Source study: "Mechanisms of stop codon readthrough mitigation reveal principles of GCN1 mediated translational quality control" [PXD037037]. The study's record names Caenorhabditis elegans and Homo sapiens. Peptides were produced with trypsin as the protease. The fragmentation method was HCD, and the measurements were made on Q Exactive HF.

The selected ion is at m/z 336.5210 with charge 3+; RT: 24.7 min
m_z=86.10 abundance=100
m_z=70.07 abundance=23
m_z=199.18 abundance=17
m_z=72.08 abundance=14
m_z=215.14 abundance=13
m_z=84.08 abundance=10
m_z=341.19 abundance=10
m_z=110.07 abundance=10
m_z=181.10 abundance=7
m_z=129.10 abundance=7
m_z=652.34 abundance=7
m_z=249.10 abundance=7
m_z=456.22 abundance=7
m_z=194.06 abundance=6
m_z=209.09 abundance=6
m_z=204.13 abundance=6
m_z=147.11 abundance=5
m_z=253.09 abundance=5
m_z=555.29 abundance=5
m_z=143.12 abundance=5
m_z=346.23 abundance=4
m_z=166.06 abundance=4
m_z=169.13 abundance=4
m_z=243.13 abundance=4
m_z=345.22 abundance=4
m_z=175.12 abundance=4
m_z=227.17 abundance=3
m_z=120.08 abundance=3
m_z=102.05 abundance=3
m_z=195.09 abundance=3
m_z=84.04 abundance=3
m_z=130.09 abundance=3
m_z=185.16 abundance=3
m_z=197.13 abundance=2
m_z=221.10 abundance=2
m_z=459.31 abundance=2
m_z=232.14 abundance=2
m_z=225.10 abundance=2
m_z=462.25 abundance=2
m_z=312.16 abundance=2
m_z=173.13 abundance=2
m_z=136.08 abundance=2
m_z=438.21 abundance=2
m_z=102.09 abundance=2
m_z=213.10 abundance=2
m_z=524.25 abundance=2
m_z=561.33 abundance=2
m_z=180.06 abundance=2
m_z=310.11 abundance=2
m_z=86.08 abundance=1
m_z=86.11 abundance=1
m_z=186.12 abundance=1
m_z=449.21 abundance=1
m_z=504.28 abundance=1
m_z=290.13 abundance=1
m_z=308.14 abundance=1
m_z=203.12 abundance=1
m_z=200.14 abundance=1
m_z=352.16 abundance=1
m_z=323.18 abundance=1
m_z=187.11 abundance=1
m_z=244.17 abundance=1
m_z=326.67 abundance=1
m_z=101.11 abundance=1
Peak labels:
imm P 70.07
imm V 72.08
imm E-H2O 84.04
imm K-NH3 84.08
imm L/I 86.10
imm K 101.11
imm E 102.05
imm H 110.07
y1-H2O 129.10
y1-NH3 130.09
y1 147.11
internal-PV-CO 169.13
y2-H2O 186.12
y2-NH3 187.11
internal-HG 195.09
internal-PV 197.13
a2 199.18
y2 204.13
internal-LE-CO 215.14
internal-DH-CO 225.10
b2 227.17
internal-LE 243.13
internal-DH 253.09
internal-DHG 310.11
internal-PVD 312.16
y3-H2O 323.18
y6++ 326.67
y3 341.19
internal-VDH 352.16
y4-H2O 438.21
internal-PVDH 449.21
y4 456.22
precursor++ 504.28
y5 555.29
y6 652.34
Match: LLEPVDHGK (0.99)
Molecular formula: C45H74N12O14
Theoretical neutral mass: 1006.5447 Da
Precursor error: -3.5 ppm
Bond coverage: 7 of 8
Protein's organism: Homo sapiens
Order taken from the database: none